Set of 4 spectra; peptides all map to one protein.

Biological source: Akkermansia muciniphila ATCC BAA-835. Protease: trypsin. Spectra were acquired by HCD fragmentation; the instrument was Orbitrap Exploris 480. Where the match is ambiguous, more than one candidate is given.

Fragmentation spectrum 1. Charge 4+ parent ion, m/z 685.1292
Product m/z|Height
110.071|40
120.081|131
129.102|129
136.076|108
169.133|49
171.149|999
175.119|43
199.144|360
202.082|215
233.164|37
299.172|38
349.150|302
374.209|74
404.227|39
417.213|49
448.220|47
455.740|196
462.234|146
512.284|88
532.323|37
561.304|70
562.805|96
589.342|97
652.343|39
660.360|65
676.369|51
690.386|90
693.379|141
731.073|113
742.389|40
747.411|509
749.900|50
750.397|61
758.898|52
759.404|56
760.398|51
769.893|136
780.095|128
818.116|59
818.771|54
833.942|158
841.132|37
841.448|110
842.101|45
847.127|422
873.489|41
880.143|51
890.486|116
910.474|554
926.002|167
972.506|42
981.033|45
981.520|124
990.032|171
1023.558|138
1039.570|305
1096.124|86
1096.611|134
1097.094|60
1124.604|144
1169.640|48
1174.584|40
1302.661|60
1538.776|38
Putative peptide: VVSNFIVQALKGEDITIYGTGKQTR, near certain, 99%
Labelled peaks:
120.081 immonium F
136.076 immonium Y
171.149 a2+
175.119 y1+
199.144 b2+
202.082 int(SN)
299.172 int(VQA)
349.150 int(SNF)
374.209 y7++
404.227 y3+
448.220 int(VSNF)
455.740 y8++
462.234 int(SNFI)
512.284 y9++
532.323 y4+
562.805 y10++
589.342 y5+
660.360 y24++++
690.386 y6+
693.379 y19+++
731.073 y20+++
742.389 b14-NH3++
747.411 y7+
769.893 y14++
780.095 y21+++
818.116 y22+++
833.942 y15++
847.127 y23+++
880.143 y24+++
890.486 y16++
910.474 y8+
926.002 y17++
981.033 y18-H2O++
981.520 y18-NH3++
990.032 y18++
1023.558 y9+
1039.570 y19++
1124.604 y10+
1169.640 y21++
1538.776 y14+

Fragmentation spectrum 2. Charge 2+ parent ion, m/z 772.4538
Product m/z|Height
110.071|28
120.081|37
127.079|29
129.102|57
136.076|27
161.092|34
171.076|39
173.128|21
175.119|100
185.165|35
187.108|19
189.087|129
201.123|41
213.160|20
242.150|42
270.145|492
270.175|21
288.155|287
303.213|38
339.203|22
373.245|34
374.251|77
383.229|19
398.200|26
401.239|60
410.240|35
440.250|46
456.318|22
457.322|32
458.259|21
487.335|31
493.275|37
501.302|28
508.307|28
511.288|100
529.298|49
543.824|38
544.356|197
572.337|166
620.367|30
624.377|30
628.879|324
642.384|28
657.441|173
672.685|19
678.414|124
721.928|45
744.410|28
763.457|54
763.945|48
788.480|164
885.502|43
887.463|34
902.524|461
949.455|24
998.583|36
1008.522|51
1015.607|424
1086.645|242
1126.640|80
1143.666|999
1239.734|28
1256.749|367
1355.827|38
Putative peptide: TSVLGALNMLGLAKR, near certain, 99%
Labelled peaks:
161.092 a2+
171.076 b2-H2O+
175.119 y1+
185.165 int(VL-CO)
187.108 int(SV)
189.087 b2+
213.160 int(VL)
242.150 int(LGA)
270.145 b3-H2O+
288.155 b3+
303.213 y2+
373.245 a4+
374.251 y3+
383.229 b4-H2O+
401.239 b4+
440.250 b5-H2O+
458.259 b5+
487.335 y4+
501.302 a6+
508.307 y9++
511.288 b6-H2O+
529.298 b6+
543.824 y10++
544.356 y5+
572.337 y11++
620.367 y12-NH3++
624.377 b7-H2O+
628.879 y12++
642.384 b7+
657.441 y6+
678.414 y13++
721.928 y14++
763.945 precursor-NH3++
788.480 y7+
885.502 y8-NH3+
887.463 b9+
902.524 y8+
998.583 y9-NH3+
1015.607 y9+
1086.645 y10+
1126.640 y11-NH3+
1143.666 y11+
1239.734 y12-NH3+
1256.749 y12+
1355.827 y13+

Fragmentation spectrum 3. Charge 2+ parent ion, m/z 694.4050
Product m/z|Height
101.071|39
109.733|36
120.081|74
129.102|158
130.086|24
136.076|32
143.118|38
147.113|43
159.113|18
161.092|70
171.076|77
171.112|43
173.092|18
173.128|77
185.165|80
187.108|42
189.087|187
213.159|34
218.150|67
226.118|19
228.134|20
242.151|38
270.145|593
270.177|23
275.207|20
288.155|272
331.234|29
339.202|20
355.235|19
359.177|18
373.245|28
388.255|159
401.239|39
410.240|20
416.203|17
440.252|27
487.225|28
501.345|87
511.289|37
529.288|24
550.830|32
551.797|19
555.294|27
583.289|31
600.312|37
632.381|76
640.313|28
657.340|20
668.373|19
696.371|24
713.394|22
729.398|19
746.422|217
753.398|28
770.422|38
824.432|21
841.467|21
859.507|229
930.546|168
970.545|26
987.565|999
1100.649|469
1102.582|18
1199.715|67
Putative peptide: TSVLGALNMLGLAK, near certain, 99%
Labelled peaks:
129.102 y1-H2O+
130.086 y1-NH3+
143.118 int(LG-CO)
147.113 y1+
159.113 int(SV-CO)
161.092 a2+
171.076 b2-H2O+
171.112 int(LG)
185.165 int(VL-CO)
187.108 int(SV)
189.087 b2+
213.159 int(VL)
218.150 y2+
228.134 int(LN)
242.151 int(LGA)
270.145 b3-H2O+
288.155 b3+
331.234 y3+
355.235 int(LGAL)
359.177 int(LNM)
373.245 a4+
388.255 y4+
401.239 b4+
440.252 b5-H2O+
511.289 b6-H2O+
550.830 y11++
632.381 y6+
729.398 y7-NH3+
746.422 y7+
859.507 y8+
930.546 y9+
970.545 y10-NH3+
987.565 y10+
1100.649 y11+
1199.715 y12+

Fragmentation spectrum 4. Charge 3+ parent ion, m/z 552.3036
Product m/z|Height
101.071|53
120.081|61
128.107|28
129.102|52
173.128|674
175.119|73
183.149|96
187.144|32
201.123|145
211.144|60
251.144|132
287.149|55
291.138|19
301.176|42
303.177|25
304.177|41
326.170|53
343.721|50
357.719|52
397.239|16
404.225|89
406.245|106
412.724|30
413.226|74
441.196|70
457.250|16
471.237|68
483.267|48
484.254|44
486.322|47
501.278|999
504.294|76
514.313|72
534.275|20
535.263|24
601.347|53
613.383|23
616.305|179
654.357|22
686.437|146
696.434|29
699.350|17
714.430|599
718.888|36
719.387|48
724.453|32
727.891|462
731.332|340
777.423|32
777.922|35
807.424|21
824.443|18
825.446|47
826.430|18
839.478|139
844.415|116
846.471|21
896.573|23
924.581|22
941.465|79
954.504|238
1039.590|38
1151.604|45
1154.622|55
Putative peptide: TVFRPLPLDDPTQR, near certain, 99%
Labelled peaks:
101.071 immonium Q
120.081 immonium F
173.128 a2+
175.119 y1+
183.149 int(PL-CO)
201.123 b2+
211.144 int(PL)
251.144 y4++
301.176 b5++
303.177 y2+
304.177 int(FR)
326.170 int(PLD)
357.719 b6++
397.239 b7-H2O++
404.225 y3+
406.245 b7++
441.196 int(PLDD)
471.237 y8++
483.267 y4-H2O+
484.254 y4-NH3+
501.278 y4+
504.294 b4+
514.313 int(FRPL)
601.347 b5+
616.305 y5+
654.357 y11++
686.437 a6+
714.430 b6+
718.888 y12-H2O++
719.387 y12-H2O++ iso1
727.891 y12++
731.332 y6+
777.423 y13++
777.922 y13++ iso1
844.415 y7+
941.465 y8+
1039.590 b9+
1151.604 y10+
1154.622 b10+

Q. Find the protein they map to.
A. UDP-glucuronate decarboxylase (Amuc_1726, B2UMI8).

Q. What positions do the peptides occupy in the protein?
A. TSVLGALNMLGLAK (92-105), TSVLGALNMLGLAKR (92-106), VVSNFIVQALKGEDITIYGTGKQTR (187-211), TVFRPLPLDDPTQR (263-276).

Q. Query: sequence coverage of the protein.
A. 54 of the 310 residues, or 17%.